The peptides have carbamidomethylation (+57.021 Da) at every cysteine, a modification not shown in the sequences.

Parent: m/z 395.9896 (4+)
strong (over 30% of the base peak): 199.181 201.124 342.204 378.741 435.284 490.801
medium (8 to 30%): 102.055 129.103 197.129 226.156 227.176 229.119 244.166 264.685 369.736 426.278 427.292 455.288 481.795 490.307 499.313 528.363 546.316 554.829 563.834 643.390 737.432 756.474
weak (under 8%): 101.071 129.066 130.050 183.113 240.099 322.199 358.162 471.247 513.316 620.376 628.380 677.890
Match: ILDLEQLLDRKPK
Confidence in the match: 0.99
Modifications: none
Bond coverage: 9 of 12
Observed mass: 1579.929 Da
Order not fixed by the main ion series: R10-K11, P12-K13
Peak assignments: 101.071 immonium Q, 102.055 immonium E, 129.103 y1-H2O, 199.181 a2, 201.124 internal LD-CO, 226.156 y2-H2O, 227.176 b2, 229.119 internal LD, 244.166 y2, 264.685 y4^2+, 322.199 y5^2+, 342.204 b3, 358.162 internal DLE, 369.736 y6-H2O^2+, 378.741 y6^2+, 426.278 y7-H2O^2+, 427.292 a4, 435.284 y7^2+, 455.288 b4, 471.247 internal LDLE, 490.307 y8-H2O^2+, 490.801 y8-NH3^2+, 499.313 y8^2+, 513.316 internal LDRK, 528.363 y4, 554.829 y9-H2O^2+, 563.834 y9^2+, 620.376 y10^2+, 643.390 y5, 677.890 y11^2+, 756.474 y6

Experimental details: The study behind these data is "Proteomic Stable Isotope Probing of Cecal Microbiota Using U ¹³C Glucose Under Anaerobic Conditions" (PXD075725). Conditions of this sample: organism: mouse cecal microbiota; treatment: 100% U-13C glucose labelling; medium: deoxygenated M9 medium with 0.3 g/L sodium thioglycolate; setting: anaerobic incubation. Protease for the digest: trypsin. The fragmentation method was HCD, and the measurements were made on Orbitrap Fusion Lumos.